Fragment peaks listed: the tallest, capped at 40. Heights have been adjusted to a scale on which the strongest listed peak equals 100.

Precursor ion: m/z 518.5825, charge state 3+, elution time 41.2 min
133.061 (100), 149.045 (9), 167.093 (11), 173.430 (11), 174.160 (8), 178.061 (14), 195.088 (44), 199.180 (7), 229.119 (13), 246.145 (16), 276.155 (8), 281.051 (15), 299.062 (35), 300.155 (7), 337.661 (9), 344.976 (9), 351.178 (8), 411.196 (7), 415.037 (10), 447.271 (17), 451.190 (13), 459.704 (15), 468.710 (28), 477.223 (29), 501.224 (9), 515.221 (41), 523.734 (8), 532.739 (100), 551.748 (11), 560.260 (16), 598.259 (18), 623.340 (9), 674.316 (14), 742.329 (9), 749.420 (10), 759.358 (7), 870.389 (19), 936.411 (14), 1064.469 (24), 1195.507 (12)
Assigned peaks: y1 +N (133.061), y2 +L (246.145), b2 +GH (195.088), b4 +GV (351.178), b6 +WH (674.316), b6 2+ (337.661), b7 2+ +F (411.196), b8 +D (936.411), b8 2+ (468.710), b9 +Q (1064.469), b9 2+ (532.739), b10 +M (1195.507), b10 2+ (598.259), y2-NH3 (229.119), b8-H2O 2+ (459.704), b9-H2O 2+ (523.734), a2 (167.093)
Likeliest peptide: GHGVWHFDQMLLN (prob. 99%)
Mods: none; Formula: C71H100N20O18S; Theoretical neutral mass: 1552.7245 Da; Mass error: +0.7 ppm; Intensity explained: 58%; Backbone bonds with an ion: 9 of 12; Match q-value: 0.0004; Observed mass: 1552.726 Da; Order not shown by the fragments: G1-H2, G3-V4, W5-H6

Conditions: Proteins were proteolysed with trypsin. Tandem mass spectra were obtained on Orbitrap Fusion by means of HCD fragmentation.